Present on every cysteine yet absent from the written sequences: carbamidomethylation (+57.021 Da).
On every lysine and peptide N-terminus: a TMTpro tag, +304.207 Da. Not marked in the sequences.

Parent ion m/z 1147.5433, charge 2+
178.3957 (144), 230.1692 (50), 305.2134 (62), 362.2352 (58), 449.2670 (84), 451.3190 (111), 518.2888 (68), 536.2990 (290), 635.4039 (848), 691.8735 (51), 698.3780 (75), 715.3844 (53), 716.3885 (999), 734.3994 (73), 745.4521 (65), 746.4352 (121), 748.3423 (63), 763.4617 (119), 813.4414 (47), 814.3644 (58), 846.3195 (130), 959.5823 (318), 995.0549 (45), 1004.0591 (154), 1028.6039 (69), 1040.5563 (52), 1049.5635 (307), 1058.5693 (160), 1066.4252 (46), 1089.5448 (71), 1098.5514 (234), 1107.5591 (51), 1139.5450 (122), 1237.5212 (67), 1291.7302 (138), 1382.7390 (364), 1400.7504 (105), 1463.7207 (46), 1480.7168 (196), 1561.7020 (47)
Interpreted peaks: y1 (451.32); y3 (635.40); y4 (763.46); y6 (959.58); y10 (1480.72); b1 (362.24); b2 (449.27); b3 (536.30); b5 (814.36); y4-H2O (745.45); y4-NH3 (746.44); y7-H3PO4 (1028.60); y10-H3PO4 (1382.74); y10-H3PO4²⁺ (691.87); b3-H2O (518.29); b5-H3PO4 (716.39); b6-H3PO4 (813.44); b9-H3PO4 (1237.52); b12-H3PO4 (1561.70); prec-H3PO4²⁺ (1098.55); intact tag (305.21)
Rank 1: GSSPT(ph)PPCS(ph)PVQPSK, probability 98%
Theoretical neutral mass: 2293.0712 Da; Intensity explained: 69%; Bond coverage: 8 of 14; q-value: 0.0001; Source protein: Double-stranded RNA-binding protein Staufen homolog 2 (STAU2, Q9NUL3); Location: 484-498

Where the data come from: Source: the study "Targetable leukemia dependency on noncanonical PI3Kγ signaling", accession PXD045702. Organism: Homo sapiens. Sample conditions: extract: phosphopeptide enrichment (Fe-NTA). Digest: trypsin. Acquisition: HCD on Orbitrap Fusion Lumos.